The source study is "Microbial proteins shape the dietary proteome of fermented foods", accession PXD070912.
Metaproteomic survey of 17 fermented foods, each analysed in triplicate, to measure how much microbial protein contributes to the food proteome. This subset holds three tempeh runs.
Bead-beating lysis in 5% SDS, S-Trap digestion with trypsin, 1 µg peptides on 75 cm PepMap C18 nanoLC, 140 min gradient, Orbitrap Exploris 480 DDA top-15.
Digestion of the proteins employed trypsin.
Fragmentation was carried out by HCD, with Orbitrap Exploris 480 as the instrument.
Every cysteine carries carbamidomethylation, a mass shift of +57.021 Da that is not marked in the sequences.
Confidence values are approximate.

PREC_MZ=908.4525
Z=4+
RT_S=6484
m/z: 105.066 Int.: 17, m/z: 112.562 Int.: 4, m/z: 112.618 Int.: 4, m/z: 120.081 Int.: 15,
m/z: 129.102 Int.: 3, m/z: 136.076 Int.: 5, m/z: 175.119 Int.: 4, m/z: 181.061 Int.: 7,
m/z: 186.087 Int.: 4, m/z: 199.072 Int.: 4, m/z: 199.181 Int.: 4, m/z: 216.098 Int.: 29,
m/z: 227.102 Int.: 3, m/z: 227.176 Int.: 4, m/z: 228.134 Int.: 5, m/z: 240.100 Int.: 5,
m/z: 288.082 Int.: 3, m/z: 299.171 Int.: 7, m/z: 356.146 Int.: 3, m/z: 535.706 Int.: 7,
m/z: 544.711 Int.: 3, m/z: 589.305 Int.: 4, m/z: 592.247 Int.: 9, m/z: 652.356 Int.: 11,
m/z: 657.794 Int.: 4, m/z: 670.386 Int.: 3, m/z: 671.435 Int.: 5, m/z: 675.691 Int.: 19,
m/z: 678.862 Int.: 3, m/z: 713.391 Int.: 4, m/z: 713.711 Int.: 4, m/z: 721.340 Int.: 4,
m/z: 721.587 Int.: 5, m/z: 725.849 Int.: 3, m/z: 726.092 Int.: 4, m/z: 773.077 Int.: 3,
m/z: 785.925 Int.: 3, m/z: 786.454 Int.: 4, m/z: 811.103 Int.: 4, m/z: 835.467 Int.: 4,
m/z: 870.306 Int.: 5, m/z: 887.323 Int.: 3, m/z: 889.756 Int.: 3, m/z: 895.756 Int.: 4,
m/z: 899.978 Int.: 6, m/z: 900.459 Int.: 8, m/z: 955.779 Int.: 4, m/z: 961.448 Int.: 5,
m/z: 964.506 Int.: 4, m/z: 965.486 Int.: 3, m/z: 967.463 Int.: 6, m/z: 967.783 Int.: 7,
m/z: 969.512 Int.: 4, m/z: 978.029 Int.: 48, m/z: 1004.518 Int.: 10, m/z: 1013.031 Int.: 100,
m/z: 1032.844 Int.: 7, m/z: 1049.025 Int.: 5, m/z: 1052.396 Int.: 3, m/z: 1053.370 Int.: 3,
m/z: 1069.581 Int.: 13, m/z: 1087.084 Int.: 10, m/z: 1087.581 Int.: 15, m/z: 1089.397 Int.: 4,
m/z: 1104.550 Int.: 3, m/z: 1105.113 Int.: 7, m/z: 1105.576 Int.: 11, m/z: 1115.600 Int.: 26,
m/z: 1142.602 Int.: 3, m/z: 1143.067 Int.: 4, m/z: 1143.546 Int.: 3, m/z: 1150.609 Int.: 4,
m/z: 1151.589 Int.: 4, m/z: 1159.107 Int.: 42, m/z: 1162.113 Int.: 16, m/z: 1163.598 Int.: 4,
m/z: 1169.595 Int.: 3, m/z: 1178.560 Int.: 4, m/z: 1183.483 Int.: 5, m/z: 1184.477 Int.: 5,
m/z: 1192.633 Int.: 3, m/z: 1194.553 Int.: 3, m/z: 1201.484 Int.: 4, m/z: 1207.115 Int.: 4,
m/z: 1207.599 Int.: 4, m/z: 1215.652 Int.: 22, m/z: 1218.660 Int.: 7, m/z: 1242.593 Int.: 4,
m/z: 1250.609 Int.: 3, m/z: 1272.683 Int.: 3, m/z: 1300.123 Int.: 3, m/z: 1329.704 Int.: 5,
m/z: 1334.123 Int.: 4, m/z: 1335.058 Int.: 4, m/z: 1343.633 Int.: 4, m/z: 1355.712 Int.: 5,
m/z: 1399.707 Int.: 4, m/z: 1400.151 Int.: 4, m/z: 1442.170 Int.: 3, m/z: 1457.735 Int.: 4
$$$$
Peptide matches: {"QQEEENEGGSILSGFAPEFLEHAFVVDRQIVR": "high"}
Chemical formula: C160H244N44O53; Calculated mass: 3629.7750 Da; Cleavages seen: 9 of 31; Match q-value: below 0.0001; Measured neutral mass: 3629.781 Da
Labelled peaks: 120.081 immonium F, 175.119 y1, 240.100 b2-NH3, 652.356 y16 3+, 670.386 y11 2+, 671.435 y5, 773.077 y20 3+, 786.454 y6, 870.306 b7-NH3, 969.512 y16-NH3 2+, 978.029 y16 2+, 1087.084 y18 2+, 1087.581 y18 2+ isotope, 1115.600 y19 2+, 1150.609 y20-NH3 2+, 1159.107 y20 2+, 1183.483 b11-H2O, 1184.477 b11-NH3, 1201.484 b11, 1215.652 y21 2+